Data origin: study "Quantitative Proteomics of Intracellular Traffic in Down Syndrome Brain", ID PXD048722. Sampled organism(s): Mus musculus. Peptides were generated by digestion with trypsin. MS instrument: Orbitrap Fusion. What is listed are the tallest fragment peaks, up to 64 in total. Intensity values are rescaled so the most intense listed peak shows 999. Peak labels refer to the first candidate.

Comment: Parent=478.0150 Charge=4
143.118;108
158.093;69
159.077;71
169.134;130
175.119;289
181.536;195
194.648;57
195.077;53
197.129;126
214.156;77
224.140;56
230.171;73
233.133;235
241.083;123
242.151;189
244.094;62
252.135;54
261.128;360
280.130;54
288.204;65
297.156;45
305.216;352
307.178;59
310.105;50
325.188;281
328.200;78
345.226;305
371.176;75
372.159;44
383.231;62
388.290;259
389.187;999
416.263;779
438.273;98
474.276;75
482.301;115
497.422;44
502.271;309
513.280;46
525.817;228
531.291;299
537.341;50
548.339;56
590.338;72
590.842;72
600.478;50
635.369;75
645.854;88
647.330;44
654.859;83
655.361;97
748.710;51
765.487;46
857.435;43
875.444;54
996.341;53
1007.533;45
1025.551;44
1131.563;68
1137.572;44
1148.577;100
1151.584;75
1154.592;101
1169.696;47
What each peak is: {"y1 +R": 175.119, "y2 +I": 288.204, "y3 +G": 345.226, "y4 +A": 416.263, "y5 +D": 531.291, "y6++ +K(tmtpro)": 482.301, "y7++ +S": 525.817, "y8++ +E": 590.338, "y9++ +E": 654.859, "b2 +M(ox)L": 261.128, "b3 +Q": 389.187, "b4 +L": 502.271, "y1-NH3": 158.093, "y3-NH3": 328.200, "y5-H2O": 513.280, "y9-H2O++": 645.854, "b2-CH4SO": 197.129, "b3-CH4SO": 325.188, "b3-H2O": 371.176, "b3-NH3": 372.159, "b4-CH4SO": 438.273, "b5-CH4SO": 537.341, "a2": 233.133, "a4": 474.276, "internal LQ-CO": 214.156, "internal LQ": 242.151, "internal DAG": 244.094, "internal K(tmtpro)D": 548.339, "internal SK(tmtpro)D": 635.369, "cleaved tag": 305.216, "y8++ M+1": 590.842, "y9++ M+1": 655.361}
Best hit: M(ox)LQLVEESK(tmtpro)DAGIR - 99%
Elemental formula: C75[13C]7H142N20[15N]2O27S; Calculated mass: 1908.0311 Da; Matched intensity: 72%; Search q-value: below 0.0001; Source protein: Synaptosomal-associated protein 25 (Snap25, P60879); Measured neutral mass: 1908.031 Da; Residues the ladder does not order: M1-L2